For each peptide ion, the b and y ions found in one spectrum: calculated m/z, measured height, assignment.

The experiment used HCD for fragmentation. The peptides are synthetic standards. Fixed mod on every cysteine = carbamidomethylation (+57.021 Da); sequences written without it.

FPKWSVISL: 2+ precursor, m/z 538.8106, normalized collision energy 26
#1 945.519 | 20 = b8
#2 929.545 | 7 = y8
#3 858.487 | 95 = b7
#4 745.403 | 46 = b6
#5 646.335 | 4 = b5
#6 559.303 | 3 = b4
#7 473.263 | 14 = b8^2+
#8 465.276 | 10 = y8^2+
#9 429.747 | 6 = b7^2+
#10 373.205 | 4 = b6^2+
#11 332.218 | 7 = y3
#12 245.128 | 3 = b2
#13 219.134 | 100 = y2
#14 132.102 | 19 = y1

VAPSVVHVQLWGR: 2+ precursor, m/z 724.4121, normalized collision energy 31
#1 1277.711 | 8 = y11
#2 1180.659 | 6 = y10
#3 1093.626 | 4 = y9
#4 994.558 | 20 = y8
#5 895.490 | 36 = y7
#6 789.462 | 1 = b8
#7 758.431 | 19 = y6
#8 690.393 | 2 = b7
#9 674.878 | 18 = y12^2+
#10 659.362 | 15 = y5
#11 639.359 | 100 = y11^2+
#12 590.833 | 8 = y10^2+
#13 553.334 | 2 = b6
#14 547.317 | 5 = y9^2+
#15 531.304 | 5 = y4
#16 497.783 | 7 = y8^2+
#17 454.266 | 3 = b5
#18 448.248 | 12 = y7^2+
#19 418.220 | 5 = y3
#20 355.198 | 2 = b4
#21 232.140 | 4 = y2
#22 175.119 | 2 = y1
#23 171.113 | 4 = b2

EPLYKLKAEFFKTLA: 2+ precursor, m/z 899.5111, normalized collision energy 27
#1 1571.920 | 4 = y13
#2 1494.836 | 7 = b12
#3 1458.836 | 7 = y12
#4 1366.741 | 18 = b11
#5 1295.772 | 10 = y11
#6 1219.672 | 7 = b10
#7 1167.677 | 21 = y10
#8 1072.604 | 6 = b9
#9 1054.593 | 22 = y9
#10 943.561 | 4 = b8
#11 926.498 | 12 = y8
#12 872.524 | 8 = b7
#13 854.987 | 100 = b14^2+
#14 834.990 | 49 = y14^2+
#15 798.445 | 67 = b13^2+
#16 786.463 | 7 = y13^2+
#17 747.921 | 58 = b12^2+
#18 744.429 | 17 = b6
#19 729.921 | 15 = y12^2+
#20 726.419 | 28 = y6
#21 683.874 | 7 = b11^2+
#22 631.345 | 7 = b5
#23 579.350 | 11 = y5
#24 503.250 | 8 = b4
#25 432.282 | 25 = y4
#26 340.187 | 7 = b3
#27 304.187 | 4 = y3
#28 227.103 | 6 = b2
#29 203.139 | 4 = y2

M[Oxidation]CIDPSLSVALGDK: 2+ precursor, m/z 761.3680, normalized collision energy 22
#1 1374.693 | 5 = y13
#2 1214.663 | 42 = y12
#3 1203.575 | 6 = b11
#4 1101.579 | 95 = y11
#5 1090.491 | 4 = b10
#6 1019.454 | 5 = b9
#7 986.552 | 100 = y10
#8 920.385 | 3 = b8
#9 889.499 | 5 = y9
#10 833.353 | 6 = b7
#11 802.467 | 4 = y8
#12 689.383 | 14 = y7
#13 687.850 | 3 = y13^2+
#14 602.351 | 4 = y6
#15 551.293 | 1 = y11^2+
#16 536.184 | 60 = b4
#17 503.282 | 12 = y5
#18 493.779 | 5 = y10^2+
#19 432.245 | 8 = y4
#20 421.157 | 55 = b3
#21 319.161 | 15 = y3
#22 308.073 | 60 = b2
#23 147.113 | 3 = y1